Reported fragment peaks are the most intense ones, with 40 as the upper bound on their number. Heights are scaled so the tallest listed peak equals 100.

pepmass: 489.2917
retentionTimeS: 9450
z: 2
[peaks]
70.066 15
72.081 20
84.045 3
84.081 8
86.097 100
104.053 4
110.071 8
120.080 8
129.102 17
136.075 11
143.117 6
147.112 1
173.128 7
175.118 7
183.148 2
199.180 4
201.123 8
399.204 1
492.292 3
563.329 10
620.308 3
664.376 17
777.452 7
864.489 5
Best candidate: LSLTAAVFR
Estimated confidence: 95%
Modified residues: none; Mass error: -1.8 ppm; Protein: TonB-dependent receptor (PP_3612, Q88GV5); Protein positions: 532-540; Order taken from the database: A6-F8
Marked peaks: 72.081 (V immonium); 86.097 (L/I immonium); 120.080 (F immonium); 173.128 (a2+); 175.118 (y1+); 201.123 (b2+); 492.292 (y4+); 563.329 (y5+); 664.376 (y6+); 777.452 (y7+); 864.489 (y8+)

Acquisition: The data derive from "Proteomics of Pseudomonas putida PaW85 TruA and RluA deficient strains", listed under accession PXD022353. Taxon: Pseudomonas putida KT2440. Sample conditions: strain: PaW85 (KT2440 isogenic); material: whole cells; genotype: rluA deletion; medium: M9 glucose + casamino acids; time: mid-log phase. Enzyme: trypsin. Tandem mass spectra were obtained on LTQ Orbitrap XL.